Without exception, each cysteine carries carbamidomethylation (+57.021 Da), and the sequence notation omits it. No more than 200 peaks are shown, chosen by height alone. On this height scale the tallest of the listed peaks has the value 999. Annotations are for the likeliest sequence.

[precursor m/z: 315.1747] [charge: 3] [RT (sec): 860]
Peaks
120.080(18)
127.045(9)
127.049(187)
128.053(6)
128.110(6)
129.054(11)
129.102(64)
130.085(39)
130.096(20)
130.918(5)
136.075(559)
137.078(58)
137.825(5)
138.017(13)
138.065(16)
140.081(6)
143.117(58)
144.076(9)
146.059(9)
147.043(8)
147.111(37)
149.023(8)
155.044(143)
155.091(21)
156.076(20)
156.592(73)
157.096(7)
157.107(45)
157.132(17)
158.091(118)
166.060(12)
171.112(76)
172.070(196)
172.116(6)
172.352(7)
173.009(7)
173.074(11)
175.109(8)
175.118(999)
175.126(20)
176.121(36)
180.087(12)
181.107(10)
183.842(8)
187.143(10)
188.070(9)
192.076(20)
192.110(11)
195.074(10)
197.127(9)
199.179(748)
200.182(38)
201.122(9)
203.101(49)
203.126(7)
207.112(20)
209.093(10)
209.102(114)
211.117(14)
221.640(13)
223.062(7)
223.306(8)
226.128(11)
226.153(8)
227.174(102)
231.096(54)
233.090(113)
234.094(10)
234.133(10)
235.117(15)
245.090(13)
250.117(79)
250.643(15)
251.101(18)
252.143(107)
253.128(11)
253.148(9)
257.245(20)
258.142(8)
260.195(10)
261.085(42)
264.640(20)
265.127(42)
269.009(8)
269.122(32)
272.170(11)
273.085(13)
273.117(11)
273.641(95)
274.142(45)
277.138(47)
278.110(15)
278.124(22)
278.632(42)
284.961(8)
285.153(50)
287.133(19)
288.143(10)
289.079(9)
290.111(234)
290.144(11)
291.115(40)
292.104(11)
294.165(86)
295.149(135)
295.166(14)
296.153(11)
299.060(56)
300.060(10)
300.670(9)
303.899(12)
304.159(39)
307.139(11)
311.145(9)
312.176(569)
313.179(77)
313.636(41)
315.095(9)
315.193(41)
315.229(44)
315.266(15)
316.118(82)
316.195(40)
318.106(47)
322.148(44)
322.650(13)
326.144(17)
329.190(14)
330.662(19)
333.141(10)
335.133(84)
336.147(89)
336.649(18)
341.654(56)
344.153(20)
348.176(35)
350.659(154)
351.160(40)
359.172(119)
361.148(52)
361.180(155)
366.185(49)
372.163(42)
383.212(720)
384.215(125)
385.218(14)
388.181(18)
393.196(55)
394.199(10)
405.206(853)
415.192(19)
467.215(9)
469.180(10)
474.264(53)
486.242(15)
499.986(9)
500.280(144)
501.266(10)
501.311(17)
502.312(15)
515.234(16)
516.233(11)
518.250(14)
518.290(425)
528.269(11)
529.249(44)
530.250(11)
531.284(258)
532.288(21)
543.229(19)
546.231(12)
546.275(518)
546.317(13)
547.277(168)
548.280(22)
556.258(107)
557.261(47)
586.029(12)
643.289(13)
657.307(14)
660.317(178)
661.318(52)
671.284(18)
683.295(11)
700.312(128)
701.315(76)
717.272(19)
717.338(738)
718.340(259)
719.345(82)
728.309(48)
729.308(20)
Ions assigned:
* 175.118 = y1
* 312.176 = y2
* 156.592 = y2++
* 383.212 = y3
* 192.110 = y3++
* 546.275 = y4
* 273.641 = y4++
* 660.317 = y5
* 330.662 = y5++
* 717.338 = y6
* 359.172 = y6++
* 227.174 = b2
* 157.107 = y1-H2O
* 158.091 = y1-NH3
* 294.165 = y2-H2O
* 295.149 = y2-NH3
* 366.185 = y3-NH3
* 529.249 = y4-NH3
* 265.127 = y4-NH3++
* 643.289 = y5-NH3
* 322.148 = y5-NH3++
* 700.312 = y6-NH3
* 350.659 = y6-NH3++
* 199.179 = a2
* 143.117 = internal IG-CO
* 144.076 = internal GN-CO
* 171.112 = internal IG
* 172.070 = internal GN
* 181.107 = internal AH-CO
* 209.102 = internal AH
* 250.117 = internal NY-CO
* 278.110 = internal NY
* 285.153 = internal IGN
* 335.133 = internal GNY
* 372.163 = internal YAH
* 136.075 = immonium Y
* 137.078 = immonium Y M+1
* 172.116 = internal IG M+1
* 176.121 = y1 M+1
* 200.182 = a2 M+1
* 274.142 = y4++ M+1
* 295.166 = y2-H2O M+1
* 296.153 = y2-NH3 M+1
* 313.179 = y2 M+1
* 322.650 = y5-NH3++ M+1
* 351.160 = y6-NH3++ M+1
* 384.215 = y3 M+1
* 385.218 = y3 M+2
* 530.250 = y4-NH3 M+1
* 547.277 = y4 M+1
* 548.280 = y4 M+2
* 661.318 = y5 M+1
* 701.315 = y6-NH3 M+1
* 718.340 = y6 M+1
* 719.345 = y6 M+2
First choice: IIGNYAHR
Confidence: 0.99
Calculated monoisotopic mass: 942.5035 Da | Precursor mass error: -1.4 ppm | Explained intensity: 61% | Bond coverage: 6 of 7 | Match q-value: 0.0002 | Residues the ladder does not order: none

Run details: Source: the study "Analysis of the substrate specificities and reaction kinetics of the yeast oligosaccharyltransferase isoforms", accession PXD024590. This sample is of Saccharomyces cerevisiae origin. Sample conditions: strain: BY4742 derivative; material: purified oligosaccharyltransferase complex; genotype: OST3 complex only (ost6 deletion, OST3 overexpression, OST4-1D4 tag); extract: tryptic peptides, EndoH deglycosylated. Proteins were digested with trypsin. Instrument: Q Exactive; fragmentation: HCD.